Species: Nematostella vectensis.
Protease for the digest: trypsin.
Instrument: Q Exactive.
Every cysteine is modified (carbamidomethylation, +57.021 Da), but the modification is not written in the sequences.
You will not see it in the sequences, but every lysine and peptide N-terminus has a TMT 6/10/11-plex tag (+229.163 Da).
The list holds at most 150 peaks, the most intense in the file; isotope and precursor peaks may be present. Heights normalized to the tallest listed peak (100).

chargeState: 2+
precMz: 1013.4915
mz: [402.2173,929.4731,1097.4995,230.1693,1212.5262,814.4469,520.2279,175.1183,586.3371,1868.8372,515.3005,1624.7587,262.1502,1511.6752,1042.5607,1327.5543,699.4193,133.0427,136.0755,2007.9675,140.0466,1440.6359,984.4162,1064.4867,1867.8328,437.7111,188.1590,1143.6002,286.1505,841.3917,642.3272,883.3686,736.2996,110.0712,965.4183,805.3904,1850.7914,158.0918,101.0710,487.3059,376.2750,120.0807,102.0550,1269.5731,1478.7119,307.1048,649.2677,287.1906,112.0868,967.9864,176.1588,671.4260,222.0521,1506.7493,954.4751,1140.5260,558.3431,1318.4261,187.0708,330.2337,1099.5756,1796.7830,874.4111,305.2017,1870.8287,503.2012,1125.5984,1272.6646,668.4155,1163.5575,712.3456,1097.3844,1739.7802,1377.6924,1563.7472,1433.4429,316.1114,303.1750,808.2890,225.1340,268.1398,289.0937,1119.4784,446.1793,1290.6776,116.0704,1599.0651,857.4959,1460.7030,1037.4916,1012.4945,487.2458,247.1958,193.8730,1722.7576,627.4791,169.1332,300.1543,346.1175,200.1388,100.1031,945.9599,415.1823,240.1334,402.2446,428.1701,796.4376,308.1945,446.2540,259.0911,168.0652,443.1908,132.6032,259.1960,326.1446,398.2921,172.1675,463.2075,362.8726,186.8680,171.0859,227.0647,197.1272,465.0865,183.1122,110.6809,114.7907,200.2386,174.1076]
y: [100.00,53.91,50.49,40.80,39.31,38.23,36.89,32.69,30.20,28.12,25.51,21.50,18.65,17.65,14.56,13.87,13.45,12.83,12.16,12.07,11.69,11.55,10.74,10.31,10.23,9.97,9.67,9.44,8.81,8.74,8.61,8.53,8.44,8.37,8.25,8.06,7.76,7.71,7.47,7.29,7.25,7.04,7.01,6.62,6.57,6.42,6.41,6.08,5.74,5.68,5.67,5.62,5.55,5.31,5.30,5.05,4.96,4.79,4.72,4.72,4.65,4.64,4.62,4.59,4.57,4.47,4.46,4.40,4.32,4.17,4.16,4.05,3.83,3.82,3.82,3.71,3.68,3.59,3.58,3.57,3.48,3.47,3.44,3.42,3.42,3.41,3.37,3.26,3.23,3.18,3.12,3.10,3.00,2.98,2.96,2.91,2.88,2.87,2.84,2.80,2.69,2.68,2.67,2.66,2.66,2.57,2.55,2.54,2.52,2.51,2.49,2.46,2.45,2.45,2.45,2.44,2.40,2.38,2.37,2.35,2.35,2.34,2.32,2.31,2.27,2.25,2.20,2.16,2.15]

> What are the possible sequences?
GDIALDDITFSEGCQR, 99%

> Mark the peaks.
402.2173: b2, 929.4731: b7, 1097.4995: y9, 230.1693: tag ion, 1212.5262: y10, 814.4469: b6, 520.2279: y4, 175.1183: y1, 586.3371: b4, 515.3005: b3, 1624.7587: y14, 1511.6752: y13, 1042.5607: b8, 1327.5543: y11, 699.4193: b5, 133.0427: imm(C(cam)), 1440.6359: y12, 984.4162: y8, 1143.6002: b9, 286.1505: y2-NH3, 883.3686: y7, 736.2996: y6, 158.0918: y1-NH3, 101.0710: imm(Q), 487.3059: a3, 120.0807: imm(F), 102.0550: imm(E), 649.2677: y5, 287.1906: b1, 112.0868: imm(R-NH3), 671.4260: a5, 1506.7493: b12, 558.3431: a4, 187.0708: internal EG, 503.2012: y4-NH3, 1125.5984: b9-H2O, 1272.6646: b10-H2O, 1739.7802: y15, 1377.6924: b11, 303.1750: y2, 289.0937: internal CQ, 446.1793: y3-NH3, 1290.6776: b10, 1722.7576: y15-NH3, 300.1543: internal DIA, 346.1175: internal GCQ, 415.1823: internal ALDD, 796.4376: b6-H2O, 259.1960: a1, 463.2075: y3

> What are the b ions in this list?
b1, b2, b3, b4, b5, b6, b7, b8, b9, b10, b11 and b12.

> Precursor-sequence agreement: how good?
The calculated m/z comes out at 1013.4911, for an error of +0.4 ppm.

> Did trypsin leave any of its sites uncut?
No site was missed.

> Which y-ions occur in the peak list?
y1, y2, y3, y4, y5, y6, y7, y8, y9, y10, y11, y12, y13, y14 and y15.